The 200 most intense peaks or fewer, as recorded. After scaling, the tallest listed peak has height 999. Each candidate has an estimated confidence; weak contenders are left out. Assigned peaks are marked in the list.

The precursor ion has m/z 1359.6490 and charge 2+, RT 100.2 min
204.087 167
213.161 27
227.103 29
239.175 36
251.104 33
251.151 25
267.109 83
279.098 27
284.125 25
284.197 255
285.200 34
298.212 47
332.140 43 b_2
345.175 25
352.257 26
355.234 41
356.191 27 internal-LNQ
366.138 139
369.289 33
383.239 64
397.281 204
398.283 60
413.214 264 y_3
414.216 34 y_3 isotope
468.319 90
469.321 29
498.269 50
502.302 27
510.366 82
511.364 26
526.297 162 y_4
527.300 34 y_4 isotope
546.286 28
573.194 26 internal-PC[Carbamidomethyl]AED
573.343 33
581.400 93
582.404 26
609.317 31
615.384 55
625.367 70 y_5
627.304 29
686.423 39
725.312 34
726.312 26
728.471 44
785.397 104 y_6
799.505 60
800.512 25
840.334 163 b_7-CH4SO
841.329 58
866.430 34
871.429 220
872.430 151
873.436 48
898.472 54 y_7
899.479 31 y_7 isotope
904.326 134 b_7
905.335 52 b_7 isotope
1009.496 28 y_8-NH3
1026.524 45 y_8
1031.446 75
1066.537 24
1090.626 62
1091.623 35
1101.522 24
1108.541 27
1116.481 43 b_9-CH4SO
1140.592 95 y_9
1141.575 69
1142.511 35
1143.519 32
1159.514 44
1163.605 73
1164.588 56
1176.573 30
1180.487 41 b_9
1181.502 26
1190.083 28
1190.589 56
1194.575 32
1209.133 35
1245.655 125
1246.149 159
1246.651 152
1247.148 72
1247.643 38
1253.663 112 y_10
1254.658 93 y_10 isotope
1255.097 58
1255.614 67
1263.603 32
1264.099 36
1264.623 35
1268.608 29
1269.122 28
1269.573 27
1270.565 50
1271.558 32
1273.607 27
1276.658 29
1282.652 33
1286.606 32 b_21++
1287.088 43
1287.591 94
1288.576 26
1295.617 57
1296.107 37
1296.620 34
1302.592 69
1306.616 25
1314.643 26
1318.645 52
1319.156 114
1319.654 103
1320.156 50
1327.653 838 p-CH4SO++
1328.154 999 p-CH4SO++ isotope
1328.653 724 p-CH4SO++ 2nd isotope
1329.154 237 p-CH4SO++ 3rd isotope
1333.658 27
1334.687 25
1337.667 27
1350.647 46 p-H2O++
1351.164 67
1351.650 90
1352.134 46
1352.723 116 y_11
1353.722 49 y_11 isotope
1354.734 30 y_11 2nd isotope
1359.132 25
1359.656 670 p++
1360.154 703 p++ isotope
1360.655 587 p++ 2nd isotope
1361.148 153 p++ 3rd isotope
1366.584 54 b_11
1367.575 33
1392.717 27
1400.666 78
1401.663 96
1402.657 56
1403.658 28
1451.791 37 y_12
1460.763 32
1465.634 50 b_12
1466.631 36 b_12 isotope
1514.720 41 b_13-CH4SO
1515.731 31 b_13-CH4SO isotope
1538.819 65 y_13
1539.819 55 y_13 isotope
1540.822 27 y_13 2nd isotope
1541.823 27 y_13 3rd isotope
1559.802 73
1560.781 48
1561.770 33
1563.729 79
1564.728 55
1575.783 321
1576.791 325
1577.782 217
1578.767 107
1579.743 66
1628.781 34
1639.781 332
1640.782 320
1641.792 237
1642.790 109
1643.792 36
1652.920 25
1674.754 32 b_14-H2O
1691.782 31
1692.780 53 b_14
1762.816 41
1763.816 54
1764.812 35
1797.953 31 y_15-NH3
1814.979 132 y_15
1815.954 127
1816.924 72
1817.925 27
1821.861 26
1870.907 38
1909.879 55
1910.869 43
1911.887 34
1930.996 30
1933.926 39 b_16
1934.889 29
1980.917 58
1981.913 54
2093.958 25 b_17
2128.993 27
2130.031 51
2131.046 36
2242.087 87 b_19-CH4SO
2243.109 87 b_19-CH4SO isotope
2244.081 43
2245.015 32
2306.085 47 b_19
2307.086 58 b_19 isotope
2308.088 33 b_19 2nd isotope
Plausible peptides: {"[Formyl]-RM[Oxidation]PC[Carbamidomethyl]AEDYLSVVLNQLC[Carbamidomethyl]VLHEK": "probable, 85%"}
PTMs: formylation on the N-terminus, oxidation on M2, carbamidomethylation on C4 and carbamidomethylation on C17; Precursor error: -5.2 ppm; Bonds covered: 14 of 21; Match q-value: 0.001; From protein: Albumin (ALB, P02768); Position in protein: 469-490; Protein's organism: Homo sapiens; Precursor neutral mass: 2717.283 Da; Order not fixed by the main ion series: R1-M2, P3-D7, Y8-L9, H20-E21

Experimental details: The sample was prepared from Homo sapiens. The digestion used trypsin. Run on Q Exactive HF.